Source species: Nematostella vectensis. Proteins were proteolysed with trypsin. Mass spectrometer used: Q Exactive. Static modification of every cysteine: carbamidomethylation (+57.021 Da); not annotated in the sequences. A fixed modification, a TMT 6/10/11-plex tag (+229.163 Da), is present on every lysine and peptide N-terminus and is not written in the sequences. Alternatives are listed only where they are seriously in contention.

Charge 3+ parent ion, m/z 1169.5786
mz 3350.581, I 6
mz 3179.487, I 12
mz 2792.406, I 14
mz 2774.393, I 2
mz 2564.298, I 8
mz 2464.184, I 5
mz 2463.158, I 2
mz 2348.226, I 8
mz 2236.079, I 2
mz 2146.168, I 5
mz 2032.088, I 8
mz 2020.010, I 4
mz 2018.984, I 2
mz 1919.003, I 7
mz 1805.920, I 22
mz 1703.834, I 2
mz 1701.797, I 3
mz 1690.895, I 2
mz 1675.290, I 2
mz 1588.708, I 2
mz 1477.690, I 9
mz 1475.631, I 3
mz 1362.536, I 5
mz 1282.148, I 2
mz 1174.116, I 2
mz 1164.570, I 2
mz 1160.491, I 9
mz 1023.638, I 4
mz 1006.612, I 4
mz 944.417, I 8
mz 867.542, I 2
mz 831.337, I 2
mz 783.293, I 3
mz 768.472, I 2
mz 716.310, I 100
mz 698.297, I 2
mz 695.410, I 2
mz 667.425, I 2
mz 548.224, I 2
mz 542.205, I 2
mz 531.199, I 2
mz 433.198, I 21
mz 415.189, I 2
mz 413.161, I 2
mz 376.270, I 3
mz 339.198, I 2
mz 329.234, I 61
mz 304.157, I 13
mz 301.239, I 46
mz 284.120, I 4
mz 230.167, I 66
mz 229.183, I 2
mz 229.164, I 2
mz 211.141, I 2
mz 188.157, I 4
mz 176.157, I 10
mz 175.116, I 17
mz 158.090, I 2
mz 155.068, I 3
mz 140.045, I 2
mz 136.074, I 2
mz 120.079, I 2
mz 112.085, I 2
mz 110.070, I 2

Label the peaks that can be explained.
y_1 +R 175.12
y_2 +E 304.16
y_3 +E 433.20
y_4 +D 548.22
y_6 +PA 716.31
y_7 +D 831.34
y_8 +L 944.42
y_10 +TD 1160.49
y_12 +SD 1362.54
y_13 +L 1475.63
y_14 +I 1588.71
y_15 +I 1701.80
b_1 +V 329.23
b_4 +PLQ 667.43
b_5 +T 768.47
b_6 +V 867.54
b_7 +R 1023.64
b_12 1690.90
b_13 +D 1805.92
b_14 +I 1919.00
b_15 +I 2032.09
b_18(2+) +LSD 1174.12
b_20(2+) +TD 1282.15
y_1-NH3 158.09
y_3-H2O 415.19
y_4-NH3 531.20
y_6-H2O 698.30
b_7-NH3 1006.61
b_22-NH3 2774.39
a_1 301.24
int PL 211.14
int DPA 284.12
int PLQ 339.20
int PADE 413.16
int PADEE 542.21
int PLQTVR 695.41
int PFYMED 783.29
imm(R-NH3) 112.09
imm(F) 120.08
imm(Y) 136.07
intact tag 230.17

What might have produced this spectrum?
  VPLQTVRPFYMEDIILSDTDLDPADEER (very likely)

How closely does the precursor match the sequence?
Calculated m/z 1169.5903 implies an error of -10.0 ppm.

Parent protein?
Double-strand break repair protein (NEMVEDRAFT_v1g245550, A7SIW1), residues 340 to 367.